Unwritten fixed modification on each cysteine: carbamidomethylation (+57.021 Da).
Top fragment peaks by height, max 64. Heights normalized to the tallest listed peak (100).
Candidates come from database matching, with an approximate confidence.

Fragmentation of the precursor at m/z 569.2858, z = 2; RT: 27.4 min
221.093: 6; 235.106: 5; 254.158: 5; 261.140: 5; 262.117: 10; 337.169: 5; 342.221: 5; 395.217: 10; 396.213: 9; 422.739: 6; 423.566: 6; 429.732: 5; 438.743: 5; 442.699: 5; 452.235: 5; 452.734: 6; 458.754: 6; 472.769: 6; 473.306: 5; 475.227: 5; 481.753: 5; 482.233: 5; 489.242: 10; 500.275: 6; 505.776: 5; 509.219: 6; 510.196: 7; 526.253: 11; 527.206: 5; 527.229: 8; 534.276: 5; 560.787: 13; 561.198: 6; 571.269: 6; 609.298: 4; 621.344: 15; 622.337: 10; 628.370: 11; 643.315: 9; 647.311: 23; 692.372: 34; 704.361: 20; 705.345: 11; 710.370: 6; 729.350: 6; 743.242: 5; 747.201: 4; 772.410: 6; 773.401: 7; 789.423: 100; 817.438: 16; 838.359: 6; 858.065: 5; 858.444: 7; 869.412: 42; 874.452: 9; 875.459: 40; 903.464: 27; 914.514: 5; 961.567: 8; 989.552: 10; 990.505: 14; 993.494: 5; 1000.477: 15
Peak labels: 621.344: y5, 692.372: y6 +A, 789.423: y7 +P, 395.217: y7^2+, 903.464: y8 +N, 452.235: y8^2+, 990.505: y9 +S, 235.106: b2 +FS, 772.410: y7-NH3, 475.227: int(NFNV), 643.315: int(PANFNV), 452.734: y8^2+ iso1
Candidate: FSNPANFNVK, 0.99
Modifications: none
Formula: C52H76N14O15
Error: -3.9 ppm
Species: Caulobacter vibrioides
Neutral mass: 1136.557 Da

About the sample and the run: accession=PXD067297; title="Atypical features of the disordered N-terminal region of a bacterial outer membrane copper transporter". In terms of species, the sample is from Caulobacter vibrioides NA1000. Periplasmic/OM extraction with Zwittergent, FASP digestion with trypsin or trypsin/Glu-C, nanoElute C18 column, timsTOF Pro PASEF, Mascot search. enzyme=trypsin. The mass spectrometer used for acquisition was timsTOF Pro.